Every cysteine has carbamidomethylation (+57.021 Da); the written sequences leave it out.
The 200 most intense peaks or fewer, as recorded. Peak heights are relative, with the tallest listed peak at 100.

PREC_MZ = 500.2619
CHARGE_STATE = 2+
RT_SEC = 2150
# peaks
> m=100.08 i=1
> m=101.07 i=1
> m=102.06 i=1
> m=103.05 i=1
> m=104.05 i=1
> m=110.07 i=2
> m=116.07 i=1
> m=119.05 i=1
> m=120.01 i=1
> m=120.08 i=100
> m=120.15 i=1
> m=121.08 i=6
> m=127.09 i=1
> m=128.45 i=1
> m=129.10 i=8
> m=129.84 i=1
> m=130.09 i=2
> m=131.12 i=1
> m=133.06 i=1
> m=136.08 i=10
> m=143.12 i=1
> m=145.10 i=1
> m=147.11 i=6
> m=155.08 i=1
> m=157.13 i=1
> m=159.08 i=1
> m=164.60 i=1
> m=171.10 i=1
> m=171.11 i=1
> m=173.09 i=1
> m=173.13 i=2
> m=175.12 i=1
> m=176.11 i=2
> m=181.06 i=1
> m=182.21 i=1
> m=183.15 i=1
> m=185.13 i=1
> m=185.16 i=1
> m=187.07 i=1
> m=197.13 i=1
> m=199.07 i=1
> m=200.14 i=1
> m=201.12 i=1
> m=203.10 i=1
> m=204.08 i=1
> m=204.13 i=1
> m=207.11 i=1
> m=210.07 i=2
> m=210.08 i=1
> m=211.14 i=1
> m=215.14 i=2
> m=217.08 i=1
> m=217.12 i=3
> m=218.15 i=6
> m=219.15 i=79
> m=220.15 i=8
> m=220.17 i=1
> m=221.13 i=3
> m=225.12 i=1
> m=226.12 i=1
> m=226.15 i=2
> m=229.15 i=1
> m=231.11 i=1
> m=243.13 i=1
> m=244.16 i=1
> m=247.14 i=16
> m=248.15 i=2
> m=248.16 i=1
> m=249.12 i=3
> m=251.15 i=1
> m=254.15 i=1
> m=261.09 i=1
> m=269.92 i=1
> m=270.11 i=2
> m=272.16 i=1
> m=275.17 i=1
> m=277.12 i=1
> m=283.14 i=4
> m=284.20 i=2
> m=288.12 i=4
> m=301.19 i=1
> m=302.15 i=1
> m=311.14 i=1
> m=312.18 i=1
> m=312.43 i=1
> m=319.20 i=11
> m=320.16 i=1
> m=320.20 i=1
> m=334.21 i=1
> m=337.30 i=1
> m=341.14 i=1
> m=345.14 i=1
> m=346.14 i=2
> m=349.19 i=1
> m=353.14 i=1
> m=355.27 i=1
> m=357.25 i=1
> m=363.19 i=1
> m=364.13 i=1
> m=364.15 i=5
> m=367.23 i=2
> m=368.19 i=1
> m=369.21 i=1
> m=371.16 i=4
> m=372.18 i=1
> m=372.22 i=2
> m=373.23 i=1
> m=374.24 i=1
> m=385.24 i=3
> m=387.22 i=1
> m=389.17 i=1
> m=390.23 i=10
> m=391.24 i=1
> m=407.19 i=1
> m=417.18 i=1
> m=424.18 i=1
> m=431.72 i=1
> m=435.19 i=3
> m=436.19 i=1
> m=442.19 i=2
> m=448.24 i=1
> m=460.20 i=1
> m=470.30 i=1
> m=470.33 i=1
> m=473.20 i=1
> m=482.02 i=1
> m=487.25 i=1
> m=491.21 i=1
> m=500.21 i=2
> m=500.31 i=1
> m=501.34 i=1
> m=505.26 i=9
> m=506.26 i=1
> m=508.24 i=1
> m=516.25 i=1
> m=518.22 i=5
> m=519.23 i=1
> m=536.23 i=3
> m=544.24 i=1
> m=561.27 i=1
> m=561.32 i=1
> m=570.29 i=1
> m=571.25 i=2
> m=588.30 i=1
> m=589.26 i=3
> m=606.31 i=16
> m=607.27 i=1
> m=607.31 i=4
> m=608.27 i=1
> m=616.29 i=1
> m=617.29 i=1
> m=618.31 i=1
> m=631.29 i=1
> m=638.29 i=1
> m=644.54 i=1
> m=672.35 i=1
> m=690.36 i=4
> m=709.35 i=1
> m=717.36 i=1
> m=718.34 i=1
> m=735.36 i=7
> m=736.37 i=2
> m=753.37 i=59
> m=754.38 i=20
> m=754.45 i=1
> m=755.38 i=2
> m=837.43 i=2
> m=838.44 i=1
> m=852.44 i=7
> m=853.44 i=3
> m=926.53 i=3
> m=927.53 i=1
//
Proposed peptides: {"FVFTDATAK": "99%"}
Matched intensity: 75% | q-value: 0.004 | Neutral mass: 998.509 Da | Termini: one end was not made by the enzyme | Residues the ladder does not order: none
Annotated peaks:
- y1, 147.11
- y2, 218.15
- y3, 319.20
- y4, 390.23
- y5, 505.26
- y6, 606.31
- y7, 753.37
- y8, 852.44
- b2, 247.14
- y1-H2O, 129.10
- y1-NH3, 130.09
- y2-H2O, 200.14
- y2-NH3, 201.12
- y3-H2O, 301.19
- y4-H2O, 372.22
- y5-H2O, 487.25
- y6-H2O, 588.30
- y7-H2O, 735.36
- y7-H2O++, 368.19
- a2, 219.15
- AT-CO internal, 145.10
- AT-H2O internal, 155.08
- DA-CO internal, 159.08
- AT internal, 173.09
- DA internal, 187.07
- TD-H2O internal, 199.07
- TD internal, 217.08
- FT-CO internal, 221.13
- FT-H2O internal, 231.11
- FT internal, 249.12
- TDA-H2O internal, 270.11
- TDA internal, 288.12
- FTD-H2O internal, 346.14
- FTD internal, 364.15
- TDAT internal, 389.17
- FTDA internal, 435.19
- immonium F, 120.08
- immonium F 13C, 121.08
- a2 13C, 220.15
- b2 13C, 248.15
- y3 13C, 320.20
- y4-H2O 13C, 373.23
- y4 13C, 391.24
- FTDA internal 13C, 436.19
- y5 13C, 506.26
- y6 13C, 607.31
- y7-H2O 13C, 736.37
- y7 13C, 754.38
- y7 13C2, 755.38
- y8 13C, 853.44

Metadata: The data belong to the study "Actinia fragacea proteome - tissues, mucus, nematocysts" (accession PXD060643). Sample: Actinia fragacea. Sample details: extract: SDT buffer protein extract, trypsin digest. The peptides result from digestion with trypsin. What were the spectra measured on? Q Exactive HF.